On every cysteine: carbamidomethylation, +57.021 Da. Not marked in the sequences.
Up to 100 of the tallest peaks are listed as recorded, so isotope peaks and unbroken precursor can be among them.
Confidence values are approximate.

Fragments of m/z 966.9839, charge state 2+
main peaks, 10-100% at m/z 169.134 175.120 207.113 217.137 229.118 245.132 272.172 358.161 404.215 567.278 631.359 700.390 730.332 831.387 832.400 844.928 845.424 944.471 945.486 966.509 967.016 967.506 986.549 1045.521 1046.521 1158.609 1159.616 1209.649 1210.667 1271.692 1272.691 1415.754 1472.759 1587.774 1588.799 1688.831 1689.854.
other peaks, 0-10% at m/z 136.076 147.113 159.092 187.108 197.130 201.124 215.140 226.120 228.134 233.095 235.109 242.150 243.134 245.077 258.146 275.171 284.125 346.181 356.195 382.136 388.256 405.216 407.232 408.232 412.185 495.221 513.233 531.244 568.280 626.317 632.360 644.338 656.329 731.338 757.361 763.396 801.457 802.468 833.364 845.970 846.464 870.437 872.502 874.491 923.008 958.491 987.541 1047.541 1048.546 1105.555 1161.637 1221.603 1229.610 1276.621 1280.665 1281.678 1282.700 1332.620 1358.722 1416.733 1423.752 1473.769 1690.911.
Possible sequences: {"LMTDGGSLLTLTYYGAEK": "99%"}
Modified residues: none
Mass error: -0.9 ppm
Intensity explained: 47%
Cleavages seen: 14 of 17
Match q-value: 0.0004
Protein match: Enoyl-[acyl-carrier-protein] reductase [NADH] (fabI, A0A3G8M8Y2)
Residues: 144-161
Neutral mass: 1931.953 Da
Stretches of unproven order: L1-M2, G15-E17
Peak assignments: 136.076: Imm-Y; 147.113: y1; 197.130: int LT-H2O; 201.124: int SL; 215.140: int LT; 217.137: a2; 233.095: int MT; 245.132: b2; 258.146: y2-H2O; 346.181: b3; 404.215: y4; 405.216: y4 M+1; 567.278: y5; 568.280: y5 M+1; 730.332: y6; 731.338: y6 M+1; 757.361: b8-H2O; 831.387: y7; 844.928: y16++; 845.424: y16++ M+1; 870.437: b9-H2O; 944.471: y8; 1045.521: y9; 1046.521: y9 M+1; 1158.609: y10; 1159.616: y10 M+1; 1271.692: y11; 1272.691: y11 M+1; 1358.722: y12; 1415.754: y13; 1472.759: y14; 1473.769: y14 M+1; 1587.774: y15; 1688.831: y16

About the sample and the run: Derived from Methylocystis hydrogenophila. Recorded for this sample: strain: SC2; material: cells. Peptides were produced with trypsin as the protease. Spectrometer: Q Exactive.